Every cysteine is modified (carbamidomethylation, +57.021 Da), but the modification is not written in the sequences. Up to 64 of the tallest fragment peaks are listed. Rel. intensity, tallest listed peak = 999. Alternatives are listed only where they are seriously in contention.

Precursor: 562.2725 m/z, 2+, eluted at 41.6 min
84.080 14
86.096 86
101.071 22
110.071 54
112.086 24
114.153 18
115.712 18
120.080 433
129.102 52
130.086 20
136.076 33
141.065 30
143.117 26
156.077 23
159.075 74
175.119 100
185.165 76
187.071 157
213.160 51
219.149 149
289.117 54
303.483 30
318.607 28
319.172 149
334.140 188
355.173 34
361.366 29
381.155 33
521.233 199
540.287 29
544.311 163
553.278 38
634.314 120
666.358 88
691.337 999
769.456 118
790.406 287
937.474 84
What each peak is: y1 +R = 175.119 | y3 +SG = 319.172 | y5 +SD = 521.233 | y6 +L = 634.314 | y7 +G = 691.337 | y8 +V = 790.406 | y9 +F = 937.474 | b2 +GE = 187.071 | b3 +F = 334.140 | a2 = 159.075 | L/I immonium = 86.096 | R-NH3 immonium = 112.086 | F immonium = 120.080
Putative IDs:
1. GEFVGLSDSGR, 99%
Modifications: none
Elemental formula: C47H74N14O18
Calculated mass: 1122.5306 Da
Error: -0.1 ppm
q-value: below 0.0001
Source protein: Transmembrane protein (TGME49_208360, A0A125YIZ2)
Protein positions: 490-500
Precursor neutral mass: 1122.530 Da
Residues the ladder does not order: G1-E2, S7-D8, S9-G10

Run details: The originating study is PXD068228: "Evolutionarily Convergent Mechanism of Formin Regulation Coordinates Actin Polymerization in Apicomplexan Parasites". organism=Toxoplasma gondii ME49. The sample: strain: ME49; extract: in-gel tryptic digest. Protease for the digest: trypsin. Instrument for these spectra: Orbitrap Eclipse.